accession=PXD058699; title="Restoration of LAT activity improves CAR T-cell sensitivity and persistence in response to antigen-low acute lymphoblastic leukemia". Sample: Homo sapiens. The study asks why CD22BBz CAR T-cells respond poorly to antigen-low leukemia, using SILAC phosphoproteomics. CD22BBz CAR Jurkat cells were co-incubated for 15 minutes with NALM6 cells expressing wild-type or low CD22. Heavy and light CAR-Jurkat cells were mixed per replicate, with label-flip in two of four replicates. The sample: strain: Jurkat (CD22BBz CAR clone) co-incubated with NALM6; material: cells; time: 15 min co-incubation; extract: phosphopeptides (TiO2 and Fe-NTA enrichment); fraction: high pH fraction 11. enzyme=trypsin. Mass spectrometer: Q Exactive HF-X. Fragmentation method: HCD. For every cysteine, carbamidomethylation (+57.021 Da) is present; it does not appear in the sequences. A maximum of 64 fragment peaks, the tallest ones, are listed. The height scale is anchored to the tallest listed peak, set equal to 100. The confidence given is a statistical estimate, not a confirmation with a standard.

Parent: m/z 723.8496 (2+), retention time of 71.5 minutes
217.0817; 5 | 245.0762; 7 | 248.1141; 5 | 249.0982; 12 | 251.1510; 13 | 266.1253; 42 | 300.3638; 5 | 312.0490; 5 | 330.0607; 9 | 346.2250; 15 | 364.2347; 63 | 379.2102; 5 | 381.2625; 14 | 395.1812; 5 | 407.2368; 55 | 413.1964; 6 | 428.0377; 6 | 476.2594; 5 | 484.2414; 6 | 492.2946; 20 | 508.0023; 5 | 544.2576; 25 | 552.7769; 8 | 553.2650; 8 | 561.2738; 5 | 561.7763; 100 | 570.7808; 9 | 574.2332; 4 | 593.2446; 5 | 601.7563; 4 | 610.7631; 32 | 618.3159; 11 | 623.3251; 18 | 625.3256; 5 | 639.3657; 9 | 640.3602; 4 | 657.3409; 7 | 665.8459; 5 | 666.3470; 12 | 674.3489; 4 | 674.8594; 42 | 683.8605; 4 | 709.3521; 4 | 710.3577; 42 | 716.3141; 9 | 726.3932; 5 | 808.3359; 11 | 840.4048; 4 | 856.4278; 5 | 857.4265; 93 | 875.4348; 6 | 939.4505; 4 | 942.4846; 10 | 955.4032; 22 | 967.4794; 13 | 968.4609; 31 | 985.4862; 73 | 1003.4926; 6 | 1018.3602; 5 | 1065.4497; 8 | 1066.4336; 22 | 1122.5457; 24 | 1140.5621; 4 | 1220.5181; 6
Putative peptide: LLHQFSFS[+79.9663]PER[+6.0201]
Certainty: 99%
Mods: phosphorylation on S8 and a heavy SILAC label on R11
Calculated mass: 1445.6800 Da
Precursor mass error: +3.2 ppm
Bonds covered: 7 of 10
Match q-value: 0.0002
Source protein: Anaphase-promoting complex subunit 2 (ANAPC2, Q9UJX6)
Residues: 527-537
Organism: Homo sapiens
Precursor neutral mass: 1445.685 Da
Residues whose order the peaks leave open: P9-R11
Peak labels:
  407.24 y(3)
  574.23 y(4)
  808.34 y(6)
  955.40 y(7)
  1220.52 y(9)
  610.76 y(9)^2
  364.23 b(3)
  492.29 b(4)
  639.37 b(5)
  726.39 b(6)
  476.26 y(4)-98
  623.33 y(5)-98
  710.36 y(6)-98
  857.43 y(7)-98
  985.49 y(8)-98
  1065.45 y(8)-18
  1066.43 y(8)-17
  1122.55 y(9)-98
  561.78 y(9)-98^2
  601.76 y(9)-18^2
  618.32 y(10)-98^2
  346.23 b(3)-18
  856.43 b(7)-17
  942.48 b(8)-98
  674.86 parent-98^2
  251.15 int LH
  266.13 int HQ
  379.21 int LHQ
  413.20 int HQF